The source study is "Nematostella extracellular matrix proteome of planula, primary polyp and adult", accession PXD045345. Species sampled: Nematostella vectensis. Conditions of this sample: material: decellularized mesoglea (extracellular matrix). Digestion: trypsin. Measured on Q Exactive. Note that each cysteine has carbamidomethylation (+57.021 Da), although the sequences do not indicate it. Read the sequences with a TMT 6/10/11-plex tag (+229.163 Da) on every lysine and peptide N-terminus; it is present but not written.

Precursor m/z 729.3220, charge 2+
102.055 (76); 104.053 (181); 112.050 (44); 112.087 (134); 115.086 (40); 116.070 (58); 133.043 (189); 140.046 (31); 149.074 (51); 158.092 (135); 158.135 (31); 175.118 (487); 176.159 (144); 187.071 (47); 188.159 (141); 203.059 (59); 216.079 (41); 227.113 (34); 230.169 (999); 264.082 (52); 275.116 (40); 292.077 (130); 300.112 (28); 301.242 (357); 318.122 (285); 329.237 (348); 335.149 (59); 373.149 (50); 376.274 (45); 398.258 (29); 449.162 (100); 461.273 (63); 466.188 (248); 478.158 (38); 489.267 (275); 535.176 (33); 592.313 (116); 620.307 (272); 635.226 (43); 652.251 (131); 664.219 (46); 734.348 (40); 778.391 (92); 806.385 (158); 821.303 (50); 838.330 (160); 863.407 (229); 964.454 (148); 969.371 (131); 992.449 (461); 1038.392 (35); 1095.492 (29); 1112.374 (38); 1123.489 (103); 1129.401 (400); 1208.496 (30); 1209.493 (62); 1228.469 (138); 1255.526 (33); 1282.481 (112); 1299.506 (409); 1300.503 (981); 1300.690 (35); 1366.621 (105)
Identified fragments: 175.118 = y1; 335.149 = y2; 466.188 = y3; 652.251 = y5; 838.330 = y6; 969.371 = y7; 1129.401 = y8; 329.237 = b1; 489.267 = b2; 620.307 = b3; 806.385 = b4; 863.407 = b5; 992.449 = b6; 1123.489 = b7; 158.092 = y1-NH3; 318.122 = y2-NH3; 449.162 = y3-NH3; 635.226 = y5-NH3; 821.303 = y6-NH3; 1112.374 = y8-NH3; 301.242 = a1; 461.273 = a2; 592.313 = a3; 778.391 = a4; 964.454 = a6; 1095.492 = a7; 187.071 = int GE; 264.082 = int CM-CO; 292.077 = int CM; 373.149 = int WGE; 478.158 = int CMW; 535.176 = int CMWG; 102.055 = immonium E; 104.053 = immonium M; 112.087 = immonium R-NH3; 133.043 = immonium C(cam); 230.169 = whole tag
First choice: VCMWGEMCR - secure
Formula: C57[13C]4H97N16[15N]O16S4 | Error: +0.5 ppm | Matched intensity: 71% | Bond coverage: 8 of 8 | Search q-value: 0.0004 | Precursor neutral mass: 1456.629 Da | Residues the ladder does not order: none